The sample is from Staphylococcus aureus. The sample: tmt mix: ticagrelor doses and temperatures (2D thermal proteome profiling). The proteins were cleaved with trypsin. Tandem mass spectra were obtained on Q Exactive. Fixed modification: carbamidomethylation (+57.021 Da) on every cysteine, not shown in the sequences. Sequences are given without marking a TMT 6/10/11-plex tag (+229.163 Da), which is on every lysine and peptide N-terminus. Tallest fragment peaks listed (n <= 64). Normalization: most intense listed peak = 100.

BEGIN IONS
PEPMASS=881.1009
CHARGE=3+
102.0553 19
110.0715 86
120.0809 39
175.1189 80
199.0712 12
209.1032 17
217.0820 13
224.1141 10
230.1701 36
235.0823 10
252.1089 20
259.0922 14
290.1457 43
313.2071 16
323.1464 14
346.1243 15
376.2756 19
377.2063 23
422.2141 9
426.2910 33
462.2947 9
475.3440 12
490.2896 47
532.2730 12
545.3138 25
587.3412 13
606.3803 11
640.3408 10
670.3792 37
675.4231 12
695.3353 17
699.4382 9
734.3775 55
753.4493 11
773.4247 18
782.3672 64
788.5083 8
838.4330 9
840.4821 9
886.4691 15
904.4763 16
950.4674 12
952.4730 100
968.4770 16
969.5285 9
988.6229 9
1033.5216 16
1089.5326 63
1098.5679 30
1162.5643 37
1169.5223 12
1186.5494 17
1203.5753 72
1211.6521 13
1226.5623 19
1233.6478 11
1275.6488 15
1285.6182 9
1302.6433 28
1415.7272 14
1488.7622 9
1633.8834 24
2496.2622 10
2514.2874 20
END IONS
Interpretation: M(ox)LPM(ox)FSEELVNHAVSYLEDR
Match confidence: 0.99
Chemical formula: C113[13C]4H182N27[15N]O37S2 | Mass error: +1.6 ppm | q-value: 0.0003 | Residues whose order the peaks leave open: F5-S6, A13-V14, L17-E18
Peaks accounted for: y8 at 952.4730 | Imm-H at 110.0715 | y1 at 175.1189 | y10 at 1203.5753 | y6 at 782.3672 | y9 at 1089.5326 | b4 at 734.3775 | b2 at 490.2896 | y2 at 290.1457 | Imm-F at 120.0809 | b4-CH4SO at 670.3792 | b8-CH4SO at 1162.5643 | intact tag at 230.1701 | b2-CH4SO at 426.2910 | y11 at 1302.6433 | b1 at 377.2063 | int(NH) at 252.1089 | b8 at 1226.5623 | Imm-E at 102.0553 | int(HA) at 209.1032 | y5 at 695.3353 | y10-NH3 at 1186.5494 | b6 at 968.4770 | b7-CH4SO at 1033.5216 | b6-CH4SO at 904.4763 | b9-CH4SO at 1275.6488 | int(SEE) at 346.1243 | int(NHA) at 323.1464 | int(EE) at 259.0922 | y12 at 1415.7272 | int(SE) at 217.0820 | b3 at 587.3412 | b6-H2O at 950.4674 | int(SE-H2O) at 199.0712 | y4 at 532.2730 | int(NH-CO) at 224.1141 | y11-NH3 at 1285.6182 | int(VNHA) at 422.2141 | a2 at 462.2947 | b11-CH4SO at 1488.7622